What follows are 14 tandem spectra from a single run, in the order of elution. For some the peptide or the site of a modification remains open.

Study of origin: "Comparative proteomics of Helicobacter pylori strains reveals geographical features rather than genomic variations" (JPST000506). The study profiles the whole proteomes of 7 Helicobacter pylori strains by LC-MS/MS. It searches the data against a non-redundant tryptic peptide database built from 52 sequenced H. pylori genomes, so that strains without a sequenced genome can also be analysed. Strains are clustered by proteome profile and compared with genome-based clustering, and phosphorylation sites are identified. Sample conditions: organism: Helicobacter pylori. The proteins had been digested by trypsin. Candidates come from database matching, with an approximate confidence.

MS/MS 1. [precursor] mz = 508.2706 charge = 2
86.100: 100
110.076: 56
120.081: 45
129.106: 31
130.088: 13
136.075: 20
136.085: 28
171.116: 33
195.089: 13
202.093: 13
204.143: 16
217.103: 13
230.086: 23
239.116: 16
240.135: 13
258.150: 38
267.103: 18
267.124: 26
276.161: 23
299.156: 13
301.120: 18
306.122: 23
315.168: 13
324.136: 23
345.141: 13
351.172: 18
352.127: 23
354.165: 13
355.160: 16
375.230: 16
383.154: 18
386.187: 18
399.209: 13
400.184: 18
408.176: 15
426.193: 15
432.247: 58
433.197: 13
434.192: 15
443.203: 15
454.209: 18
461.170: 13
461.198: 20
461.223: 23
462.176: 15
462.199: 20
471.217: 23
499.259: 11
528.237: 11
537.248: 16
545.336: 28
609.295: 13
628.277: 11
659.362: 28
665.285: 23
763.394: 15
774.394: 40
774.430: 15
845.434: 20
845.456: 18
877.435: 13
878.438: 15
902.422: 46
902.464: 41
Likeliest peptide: IGANN(deam)IGVEK (prob. 55%); or IGAN(deam)NIGVEK (prob. 45%)
The site of the modification is ambiguous.
Protein match: Large ribosomal subunit protein bL19 (rplS, P56044)
Assigned peaks for the first candidate:
276.161  y2
375.230  y3
432.247  y4
545.336  y5
774.394  y7
845.434  y8
902.464  y9
171.116  b2
471.217  b5
130.088  y1-NH3
258.150  y2-H2O
499.259  precursor-H2O++
400.184  internal NN(deam)IG

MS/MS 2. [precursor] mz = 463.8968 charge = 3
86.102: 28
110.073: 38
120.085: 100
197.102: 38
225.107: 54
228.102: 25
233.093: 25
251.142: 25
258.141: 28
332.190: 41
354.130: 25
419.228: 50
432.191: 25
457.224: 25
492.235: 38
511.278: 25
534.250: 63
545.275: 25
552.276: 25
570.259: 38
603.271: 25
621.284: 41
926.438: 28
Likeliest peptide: NVIHSAFSN(deam)SGQK (prob. 90%)
Modifications: deamidation on N9
Error: +0.1 ppm
Cleavages seen: 5 of 12
Assigned peaks:
332.190  y3
419.228  y4
534.250  y5
621.284  y6
926.438  y9
258.141  y2-NH3
603.271  y6-H2O
110.073  immonium H

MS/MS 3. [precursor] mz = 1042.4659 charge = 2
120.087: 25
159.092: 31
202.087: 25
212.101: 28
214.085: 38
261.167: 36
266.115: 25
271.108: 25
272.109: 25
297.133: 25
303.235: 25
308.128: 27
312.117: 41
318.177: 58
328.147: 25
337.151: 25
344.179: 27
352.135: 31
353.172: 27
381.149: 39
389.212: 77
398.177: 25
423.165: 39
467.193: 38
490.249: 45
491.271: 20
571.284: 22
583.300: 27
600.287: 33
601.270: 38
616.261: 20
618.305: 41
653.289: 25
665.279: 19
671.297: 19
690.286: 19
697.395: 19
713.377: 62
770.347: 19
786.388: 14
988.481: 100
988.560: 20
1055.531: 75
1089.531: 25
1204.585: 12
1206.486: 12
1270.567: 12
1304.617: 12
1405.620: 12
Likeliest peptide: SSSGSSGGATTNTPSWQTAGGGK via the M+1 peak (prob. 60%)
Assigned peaks:
318.177  y4
389.212  y5
988.481  y10
1089.531  y11
1304.617  y13
786.388  y8-H2O
159.092  immonium W

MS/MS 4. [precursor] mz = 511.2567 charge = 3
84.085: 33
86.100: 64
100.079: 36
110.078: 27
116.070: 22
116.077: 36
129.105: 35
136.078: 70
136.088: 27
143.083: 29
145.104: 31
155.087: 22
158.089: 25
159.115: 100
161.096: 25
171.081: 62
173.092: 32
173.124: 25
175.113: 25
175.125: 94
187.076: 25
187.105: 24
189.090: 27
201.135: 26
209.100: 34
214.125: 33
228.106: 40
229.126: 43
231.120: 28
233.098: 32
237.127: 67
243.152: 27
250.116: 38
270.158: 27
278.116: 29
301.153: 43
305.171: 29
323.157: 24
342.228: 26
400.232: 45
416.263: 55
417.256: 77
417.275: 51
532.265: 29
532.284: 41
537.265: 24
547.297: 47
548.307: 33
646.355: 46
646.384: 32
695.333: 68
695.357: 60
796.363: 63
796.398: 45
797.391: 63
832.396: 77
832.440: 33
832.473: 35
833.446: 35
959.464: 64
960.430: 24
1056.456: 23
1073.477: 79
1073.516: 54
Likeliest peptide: ATVSVNYTYDNKR via the M+1 peak (prob. 99%)
Modifications: none
Cleavages seen: 7 of 12
Assigned peaks:
417.256  y3
532.284  y4
695.357  y5
796.398  y6
959.464  y7
1073.516  y8
173.092  b2
400.232  y3-NH3
136.078  immonium Y

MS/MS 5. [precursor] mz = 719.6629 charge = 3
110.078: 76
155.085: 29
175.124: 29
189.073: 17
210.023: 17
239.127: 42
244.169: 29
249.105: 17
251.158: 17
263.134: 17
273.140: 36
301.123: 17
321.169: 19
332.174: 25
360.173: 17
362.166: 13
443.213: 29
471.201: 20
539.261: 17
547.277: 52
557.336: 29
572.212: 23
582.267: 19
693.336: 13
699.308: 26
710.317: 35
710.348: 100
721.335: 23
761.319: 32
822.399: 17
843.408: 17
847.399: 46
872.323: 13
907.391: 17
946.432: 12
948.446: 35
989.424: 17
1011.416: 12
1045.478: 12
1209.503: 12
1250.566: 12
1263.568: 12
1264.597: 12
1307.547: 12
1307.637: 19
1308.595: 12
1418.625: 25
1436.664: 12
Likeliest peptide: PGMGQLHEGSNTTHYSVADR (prob. 90%)
Modifications: none
Error: -1.7 ppm
Cleavages seen: 8 of 19
Assigned peaks:
547.277  y5
710.348  y6
847.399  y7
948.446  y8
582.267  y10++
1250.566  y11
1436.664  y13
471.201  b5
721.335  b7
907.391  b9
1209.503  b12
443.213  y4-NH3
1418.625  y13-H2O
710.317  y13-NH3++

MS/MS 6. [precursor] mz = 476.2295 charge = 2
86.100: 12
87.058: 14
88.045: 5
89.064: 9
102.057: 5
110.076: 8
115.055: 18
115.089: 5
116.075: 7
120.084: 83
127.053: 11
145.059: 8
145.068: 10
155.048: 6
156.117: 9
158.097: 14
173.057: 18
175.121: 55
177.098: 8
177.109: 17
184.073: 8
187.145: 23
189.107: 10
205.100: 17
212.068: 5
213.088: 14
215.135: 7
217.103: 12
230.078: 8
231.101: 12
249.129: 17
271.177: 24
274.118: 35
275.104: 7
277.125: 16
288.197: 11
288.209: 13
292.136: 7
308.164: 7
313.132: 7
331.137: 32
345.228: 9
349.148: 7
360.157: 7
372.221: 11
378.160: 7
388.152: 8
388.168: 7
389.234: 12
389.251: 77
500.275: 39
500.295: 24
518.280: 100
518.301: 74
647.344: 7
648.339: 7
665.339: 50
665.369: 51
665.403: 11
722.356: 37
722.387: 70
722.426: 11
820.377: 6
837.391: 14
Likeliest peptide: GGN(deam)GFETLR (prob. 98%)
Modifications: deamidation on N3
Error: -1.4 ppm
Cleavages seen: 6 of 8
Assigned peaks:
175.121  y1
288.209  y2
389.251  y3
518.301  y4
665.369  y5
722.387  y6
230.078  b3
158.097  y1-NH3
271.177  y2-NH3
372.221  y3-NH3
500.275  y4-H2O
647.344  y5-H2O
648.339  y5-NH3
820.377  y7-NH3
212.068  b3-H2O
173.057  internal GN(deam)
205.100  internal GF
213.088  internal ET-H2O
231.101  internal ET
86.100  immonium L/I
102.057  immonium E
120.084  immonium F

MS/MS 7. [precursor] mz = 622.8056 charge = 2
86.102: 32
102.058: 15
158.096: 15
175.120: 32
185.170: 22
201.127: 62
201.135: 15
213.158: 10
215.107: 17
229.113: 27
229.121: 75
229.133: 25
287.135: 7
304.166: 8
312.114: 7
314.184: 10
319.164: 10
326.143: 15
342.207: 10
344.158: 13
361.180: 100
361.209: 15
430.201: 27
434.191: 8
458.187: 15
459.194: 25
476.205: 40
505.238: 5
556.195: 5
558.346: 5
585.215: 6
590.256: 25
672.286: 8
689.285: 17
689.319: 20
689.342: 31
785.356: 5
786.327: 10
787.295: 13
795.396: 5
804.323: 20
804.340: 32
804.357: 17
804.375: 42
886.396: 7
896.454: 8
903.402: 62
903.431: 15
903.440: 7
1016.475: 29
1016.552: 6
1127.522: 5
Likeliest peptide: VEIVDVNN(deam)GER (prob. 98%)
Modifications: deamidation on N8
Error: -6.3 ppm
Cleavages seen: 9 of 10
Protein match: Aspartate 1-decarboxylase (panD, P56065)
Assigned peaks:
175.120  y1
304.166  y2
361.180  y3
476.205  y4
590.256  y5
689.319  y6
804.340  y7
903.431  y8
229.121  b2
342.207  b3
158.096  y1-NH3
287.135  y2-NH3
344.158  y3-NH3
459.194  y4-NH3
672.286  y6-NH3
786.327  y7-H2O
886.396  y8-NH3
1127.522  y10-H2O
201.127  a2

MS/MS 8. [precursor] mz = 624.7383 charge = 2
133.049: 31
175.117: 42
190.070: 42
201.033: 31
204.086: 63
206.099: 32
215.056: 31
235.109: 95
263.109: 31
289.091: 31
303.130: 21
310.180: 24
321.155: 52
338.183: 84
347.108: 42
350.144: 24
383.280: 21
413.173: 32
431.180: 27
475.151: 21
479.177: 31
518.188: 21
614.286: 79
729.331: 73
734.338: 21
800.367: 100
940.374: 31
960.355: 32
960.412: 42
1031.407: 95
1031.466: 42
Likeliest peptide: GC(cam)AC(cam)ADFEYR (prob. 99%)
Modifications: carbamidomethylation on C2 and carbamidomethylation on C4
Error: -6.3 ppm
Cleavages seen: 7 of 9
Assigned peaks:
175.117  y1
338.183  y2
614.286  y4
729.331  y5
800.367  y6
1031.407  y8
289.091  b3
321.155  y2-NH3

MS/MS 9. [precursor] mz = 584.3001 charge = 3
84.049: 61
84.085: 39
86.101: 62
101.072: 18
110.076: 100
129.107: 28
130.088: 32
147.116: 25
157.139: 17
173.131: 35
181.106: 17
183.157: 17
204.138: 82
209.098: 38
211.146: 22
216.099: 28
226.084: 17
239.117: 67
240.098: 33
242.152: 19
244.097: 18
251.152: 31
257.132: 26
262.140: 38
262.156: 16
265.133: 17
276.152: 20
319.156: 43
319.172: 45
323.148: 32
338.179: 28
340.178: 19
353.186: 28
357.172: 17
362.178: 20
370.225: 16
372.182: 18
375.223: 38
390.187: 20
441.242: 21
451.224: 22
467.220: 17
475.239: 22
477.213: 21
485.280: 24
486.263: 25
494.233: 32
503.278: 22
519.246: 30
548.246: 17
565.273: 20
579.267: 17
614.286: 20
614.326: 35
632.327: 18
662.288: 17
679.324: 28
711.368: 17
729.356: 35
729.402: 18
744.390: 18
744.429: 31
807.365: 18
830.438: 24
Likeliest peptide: NEIHANQQAIQQLDK via the M+1 peak (prob. 85%); or NEIHANQQAIQ(deam)QLDK (prob. 5%)
Either deamidation, or the instrument picked a heavier isotope.
Modifications: none
Cleavages seen: 11 of 14
Assigned peaks for the first candidate:
147.116  y1
262.140  y2
375.223  y3
503.278  y4
744.429  y6
244.097  b2
357.172  b3
494.233  b4
565.273  b5
679.324  b6
807.365  b7
130.088  y1-NH3
485.280  y4-H2O
486.263  y4-NH3
614.326  y5-NH3
226.084  b2-H2O
477.213  b4-NH3
548.246  b5-NH3
662.288  b6-NH3
216.099  a2
323.148  internal HAN
441.242  internal QQAI
101.072  immonium Q

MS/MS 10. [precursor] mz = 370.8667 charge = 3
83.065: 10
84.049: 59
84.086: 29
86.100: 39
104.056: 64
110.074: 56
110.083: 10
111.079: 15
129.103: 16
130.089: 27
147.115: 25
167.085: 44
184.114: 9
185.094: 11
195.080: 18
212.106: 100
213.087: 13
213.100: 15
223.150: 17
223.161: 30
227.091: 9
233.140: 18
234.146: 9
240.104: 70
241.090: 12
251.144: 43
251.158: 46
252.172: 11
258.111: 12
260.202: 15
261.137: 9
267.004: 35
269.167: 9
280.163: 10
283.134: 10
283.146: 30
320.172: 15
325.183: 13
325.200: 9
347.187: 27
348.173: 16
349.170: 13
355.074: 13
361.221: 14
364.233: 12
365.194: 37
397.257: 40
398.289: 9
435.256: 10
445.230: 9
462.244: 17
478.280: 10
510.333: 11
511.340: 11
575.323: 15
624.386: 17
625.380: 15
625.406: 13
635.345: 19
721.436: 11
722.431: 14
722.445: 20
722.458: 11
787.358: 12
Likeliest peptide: QEMPNLHLK via the M+1 peak (prob. 90%)
Modifications: none
Cleavages seen: 7 of 8
Assigned peaks:
147.115  y1
260.202  y2
397.257  y3
510.333  y4
624.386  y5
721.436  y6
361.221  y6++
258.111  b2
129.103  y1-H2O
110.074  immonium H
111.079  immonium H M+1
511.340  y4 M+1
722.445  y6 M+1

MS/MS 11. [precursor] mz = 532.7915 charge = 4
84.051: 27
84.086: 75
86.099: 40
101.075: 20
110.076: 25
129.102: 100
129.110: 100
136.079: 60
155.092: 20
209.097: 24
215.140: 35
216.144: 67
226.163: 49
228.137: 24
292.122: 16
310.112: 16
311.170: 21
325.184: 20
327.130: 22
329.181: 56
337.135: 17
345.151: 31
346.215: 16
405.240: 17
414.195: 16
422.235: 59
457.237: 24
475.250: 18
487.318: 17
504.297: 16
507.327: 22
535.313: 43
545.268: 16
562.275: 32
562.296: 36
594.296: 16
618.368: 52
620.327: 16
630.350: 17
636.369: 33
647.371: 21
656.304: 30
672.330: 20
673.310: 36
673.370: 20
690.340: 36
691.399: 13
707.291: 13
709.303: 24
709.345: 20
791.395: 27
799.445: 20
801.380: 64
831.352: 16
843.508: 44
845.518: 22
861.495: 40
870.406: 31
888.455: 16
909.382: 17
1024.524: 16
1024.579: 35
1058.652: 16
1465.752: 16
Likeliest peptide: SKPKPPINLTYPTQSEQAK via the M+1 peak (prob. 85%); or SKPKPPIN(deam)LTYPTQSEQAK (prob. 5%)
Either deamidation, or the instrument picked a heavier isotope.
Modifications: none
Cleavages seen: 6 of 18
Assigned peaks for the first candidate:
346.215  y3
475.250  y4
562.275  y5
690.340  y6
791.395  y7
888.455  y8
129.102  y1-H2O
329.181  y3-NH3
457.237  y4-H2O
672.330  y6-H2O
673.310  y6-NH3
618.368  b6-NH3
1058.652  b10-H2O
636.369  internal PPINLT
86.099  immonium L/I
136.079  immonium Y

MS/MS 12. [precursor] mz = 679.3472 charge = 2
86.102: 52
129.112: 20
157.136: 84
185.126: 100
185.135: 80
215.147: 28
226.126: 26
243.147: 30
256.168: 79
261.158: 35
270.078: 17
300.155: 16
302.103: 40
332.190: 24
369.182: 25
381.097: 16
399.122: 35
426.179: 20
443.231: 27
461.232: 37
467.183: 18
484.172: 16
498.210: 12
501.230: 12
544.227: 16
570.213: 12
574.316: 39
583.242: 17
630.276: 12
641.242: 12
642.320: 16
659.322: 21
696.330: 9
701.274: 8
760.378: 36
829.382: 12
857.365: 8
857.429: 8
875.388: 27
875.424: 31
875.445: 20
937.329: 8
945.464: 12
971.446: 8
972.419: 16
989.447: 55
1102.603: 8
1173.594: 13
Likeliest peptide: ALALNN(deam)GEIEANK (prob. 95%); or ALALN(deam)NGEIEANK (prob. 5%)
The site of the modification is ambiguous.
Modifications: deamidation on N6
Error: -6.4 ppm
Cleavages seen: 9 of 12
Protein match: Adenosine deaminase (HP_0267, O25046)
Assigned peaks for the first candidate:
261.158  y2
332.190  y3
461.232  y4
574.316  y5
760.378  y7
875.424  y8
989.447  y9
1173.594  y11
185.126  b2
256.168  b3
443.231  y4-H2O
971.446  y9-H2O
972.419  y9-NH3
157.136  a2
300.155  internal GEI

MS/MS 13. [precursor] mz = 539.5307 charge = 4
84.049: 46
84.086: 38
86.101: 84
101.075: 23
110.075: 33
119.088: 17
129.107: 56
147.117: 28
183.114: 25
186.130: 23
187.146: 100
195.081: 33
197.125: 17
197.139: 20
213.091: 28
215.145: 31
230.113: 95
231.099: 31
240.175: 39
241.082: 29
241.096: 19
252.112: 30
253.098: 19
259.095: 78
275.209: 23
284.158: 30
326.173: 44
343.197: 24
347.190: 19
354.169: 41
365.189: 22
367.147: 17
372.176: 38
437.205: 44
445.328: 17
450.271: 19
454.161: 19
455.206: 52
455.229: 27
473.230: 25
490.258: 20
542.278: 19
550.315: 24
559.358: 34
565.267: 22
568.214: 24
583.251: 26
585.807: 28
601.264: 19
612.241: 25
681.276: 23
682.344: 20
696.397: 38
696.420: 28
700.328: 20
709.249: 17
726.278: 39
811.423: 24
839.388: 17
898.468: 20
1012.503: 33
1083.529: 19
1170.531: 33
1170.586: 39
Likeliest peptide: EEITERLKEQHASLDLDK via the M+1 peak (prob. 70%)
Assigned peaks:
490.258  y4
898.468  y8
259.095  b2
372.176  b3
473.230  b4
241.082  b2-H2O
354.169  b3-H2O
231.099  a2
110.075  immonium H

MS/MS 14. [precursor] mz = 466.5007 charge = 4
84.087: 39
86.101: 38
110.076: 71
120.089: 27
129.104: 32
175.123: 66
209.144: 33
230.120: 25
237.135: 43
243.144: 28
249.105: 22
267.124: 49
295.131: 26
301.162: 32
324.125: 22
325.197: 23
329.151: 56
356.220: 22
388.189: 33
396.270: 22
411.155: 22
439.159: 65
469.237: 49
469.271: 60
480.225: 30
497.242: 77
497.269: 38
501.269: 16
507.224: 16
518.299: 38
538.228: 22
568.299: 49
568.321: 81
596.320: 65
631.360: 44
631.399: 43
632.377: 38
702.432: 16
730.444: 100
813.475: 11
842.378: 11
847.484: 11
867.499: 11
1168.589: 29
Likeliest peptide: GDRPAVVN(deam)GEHVIITER (prob. 70%); or GDRPAVVNGEHVIITER via the M+1 peak (prob. 15%)
Either deamidation, or the instrument picked a heavier isotope.
Protein match: Fumarate reductase flavoprotein subunit (frdA, Q9ZMP0)
Assigned peaks for the first candidate:
518.299  y4
730.444  y6
867.499  y7
1168.589  y10
329.151  b3
497.242  b5
596.320  b6
388.189  y3-NH3
501.269  y4-NH3
480.225  b5-NH3
301.162  a3
568.321  a6
325.197  internal RPA